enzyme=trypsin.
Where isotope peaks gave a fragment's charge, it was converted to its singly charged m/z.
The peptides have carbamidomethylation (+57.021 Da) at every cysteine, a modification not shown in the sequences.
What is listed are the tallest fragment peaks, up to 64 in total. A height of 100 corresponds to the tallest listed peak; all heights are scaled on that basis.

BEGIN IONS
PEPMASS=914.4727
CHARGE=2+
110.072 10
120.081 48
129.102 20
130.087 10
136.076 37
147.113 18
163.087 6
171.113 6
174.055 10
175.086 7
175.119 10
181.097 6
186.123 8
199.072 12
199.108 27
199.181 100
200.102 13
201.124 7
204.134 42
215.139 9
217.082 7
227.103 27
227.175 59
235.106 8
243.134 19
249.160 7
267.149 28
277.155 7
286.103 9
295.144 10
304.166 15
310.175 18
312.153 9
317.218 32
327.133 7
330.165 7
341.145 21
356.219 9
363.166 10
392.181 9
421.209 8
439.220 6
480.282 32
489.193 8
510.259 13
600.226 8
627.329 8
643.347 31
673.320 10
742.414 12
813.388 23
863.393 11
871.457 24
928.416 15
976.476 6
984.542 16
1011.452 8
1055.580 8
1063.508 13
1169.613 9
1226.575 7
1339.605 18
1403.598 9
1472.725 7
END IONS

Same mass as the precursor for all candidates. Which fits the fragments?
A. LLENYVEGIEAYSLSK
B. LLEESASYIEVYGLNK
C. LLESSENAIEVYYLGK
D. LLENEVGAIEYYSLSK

Answer C: LLESSENAIEVYYLGK. The number of matched b and y ions is 4 for A, 4 for B, 13 for C and 4 for D.

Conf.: confident, 99%
Fragment assignments: a2 at 199.181, b2 at 227.175, y2 at 204.134, imm. Y at 136.076, y3 at 317.218, y4 at 480.282, y5 at 643.347, y7 at 871.457, y1-H2O at 129.102, internal LE at 243.134, y1 at 147.113, y8 at 984.542, internal ES-H2O at 199.072, y6 at 742.414, y1-NH3 at 130.087, internal LE-CO at 215.139, b3 at 356.219, y10 at 1169.613, internal LES-H2O at 312.153, internal EVY at 392.181, y9 at 1055.580, y2-H2O at 186.123, internal ES at 217.082, internal YL at 277.155, internal YL-CO at 249.160, internal YY at 327.133, y13 at 1472.725, internal LES at 330.165, internal LG at 171.113